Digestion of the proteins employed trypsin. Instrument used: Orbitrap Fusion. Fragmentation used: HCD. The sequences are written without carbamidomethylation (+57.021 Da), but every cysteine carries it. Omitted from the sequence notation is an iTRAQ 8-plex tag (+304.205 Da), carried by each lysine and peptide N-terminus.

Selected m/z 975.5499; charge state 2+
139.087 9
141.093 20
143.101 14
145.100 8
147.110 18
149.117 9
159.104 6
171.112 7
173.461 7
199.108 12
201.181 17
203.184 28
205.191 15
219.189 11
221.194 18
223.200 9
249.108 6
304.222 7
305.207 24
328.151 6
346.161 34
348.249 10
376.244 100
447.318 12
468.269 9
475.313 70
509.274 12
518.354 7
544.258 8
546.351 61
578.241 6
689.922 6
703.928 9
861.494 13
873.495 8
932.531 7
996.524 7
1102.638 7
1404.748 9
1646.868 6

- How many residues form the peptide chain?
  13 residues.

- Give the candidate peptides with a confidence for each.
  AVAPTETKPTPTE
Chance of being right: 0.99
Other contenders: none in contention

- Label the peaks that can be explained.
  171.112 internal-VA | 199.108 internal-PT | 249.108 y2 | 328.151 y3-H2O | 346.161 y3 | 348.249 a1 | 376.244 b1 | 447.318 a2 | 475.313 b2 | 518.354 a3 | 544.258 y5 | 546.351 b3 | 703.928 b8^2 | 861.494 internal-PTETK | 873.495 b6 | 1404.748 y10

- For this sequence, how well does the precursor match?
  Theory gives m/z 975.5538; the error is then -4.0 ppm.

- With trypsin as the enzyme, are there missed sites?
  It has none.

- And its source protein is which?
  Titin (A0A480SN35), residues 27472 to 27484 (not unique: other genes encoding it, 18).

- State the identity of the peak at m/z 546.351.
  The peak at m/z 546.351 is assigned to b3, which represents the first 3 residues (AVA), charge 1+.